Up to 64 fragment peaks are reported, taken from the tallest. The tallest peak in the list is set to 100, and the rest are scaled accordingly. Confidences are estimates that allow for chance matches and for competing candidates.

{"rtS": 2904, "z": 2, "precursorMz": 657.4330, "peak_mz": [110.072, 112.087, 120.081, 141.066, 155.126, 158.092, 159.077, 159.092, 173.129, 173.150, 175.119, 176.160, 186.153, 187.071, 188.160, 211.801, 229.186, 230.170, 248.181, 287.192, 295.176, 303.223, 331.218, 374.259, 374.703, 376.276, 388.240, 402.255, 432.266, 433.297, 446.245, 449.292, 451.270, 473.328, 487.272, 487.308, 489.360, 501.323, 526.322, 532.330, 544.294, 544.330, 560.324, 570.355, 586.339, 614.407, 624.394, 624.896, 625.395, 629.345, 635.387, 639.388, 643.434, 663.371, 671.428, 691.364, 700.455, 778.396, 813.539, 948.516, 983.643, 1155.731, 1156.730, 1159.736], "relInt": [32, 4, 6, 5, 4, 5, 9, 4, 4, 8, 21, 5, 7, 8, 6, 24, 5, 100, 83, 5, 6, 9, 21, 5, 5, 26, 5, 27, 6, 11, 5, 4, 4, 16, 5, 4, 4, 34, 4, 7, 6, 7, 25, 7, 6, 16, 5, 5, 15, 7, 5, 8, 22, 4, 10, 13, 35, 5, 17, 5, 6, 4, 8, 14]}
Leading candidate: [TMT6plex]-TAVIGPGLK[TMT6plex]
ID confidence: confident, 99%
Elemental formula: C55[13C]8H110N12[15N]2O15 | Calculated monoisotopic mass: 1312.8484 Da | Backbone bonds with an ion: 7 of 8 | Taxon: Synechococcus elongatus | Precursor neutral mass: 1312.851 Da
Marked peaks: 230.170 = intact tag; 303.223 = a1; 331.218 = b1; 374.259 = a2; 376.276 = y1; 402.255 = b2; 473.328 = a3; 489.360 = y2; 501.323 = b3; 614.407 = b4; 643.434 = y4; 671.428 = b5; 700.455 = y5; 813.539 = y6; 983.643 = y8

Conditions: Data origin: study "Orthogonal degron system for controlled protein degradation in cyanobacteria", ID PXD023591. In terms of species, the sample is from Synechococcus elongatus PCC 7942 = FACHB-805. Recorded for this sample: strain: PCC 7942; method: TMT labelling, nanoLC-MS/MS Q Exactive HF-X, HCD DDA; mixed conditions: uninduced, 2 h induced, 4 h induced degron system (3 replicates each). Proteins were proteolysed with trypsin.